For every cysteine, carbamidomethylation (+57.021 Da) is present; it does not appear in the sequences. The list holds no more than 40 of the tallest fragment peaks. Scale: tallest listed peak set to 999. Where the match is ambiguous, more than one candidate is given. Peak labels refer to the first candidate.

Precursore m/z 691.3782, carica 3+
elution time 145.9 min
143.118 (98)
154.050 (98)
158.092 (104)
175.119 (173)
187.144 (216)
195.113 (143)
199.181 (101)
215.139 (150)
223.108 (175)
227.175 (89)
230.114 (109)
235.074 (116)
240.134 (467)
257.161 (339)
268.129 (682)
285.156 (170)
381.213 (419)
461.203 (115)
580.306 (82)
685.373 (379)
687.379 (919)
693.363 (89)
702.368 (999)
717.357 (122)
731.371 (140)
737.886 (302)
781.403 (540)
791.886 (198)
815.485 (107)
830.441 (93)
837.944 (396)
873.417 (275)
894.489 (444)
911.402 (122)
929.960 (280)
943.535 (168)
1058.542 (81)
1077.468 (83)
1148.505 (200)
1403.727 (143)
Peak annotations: y1 +R 175.119 | y7 687.379 | y9 +QK 943.535 | y11++ +TD 580.306 | y13 +PF 1403.727 | y13++ 702.368 | y14++ +A 737.886 | y1-NH3 158.092 | y13-H2O++ 693.363 | precursor-NH3+++ 685.373 | int PFTD 461.203 | int PFTDQK 717.357
Proposed sequence: LVRLDAPFTDQKPGTSGLR selected as M+1 - fairly confident, 90%
Modifications: none; Formula: C91H151N27O28; Share of listed intensity explained: 36%; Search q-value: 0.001; Observed mass: 2071.113 Da (M+1 peak); Order not fixed by the main ion series: L1-D5, P7-F8, T9-D10, Q11-K12, P13-L18

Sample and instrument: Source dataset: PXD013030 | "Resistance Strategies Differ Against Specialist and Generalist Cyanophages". Conditions of this sample: organism: Synechococcus; treatment: cyanophage infection. Proteolytic enzyme: trypsin. Mass spectrometer: Q Exactive. Fragmentation method: HCD.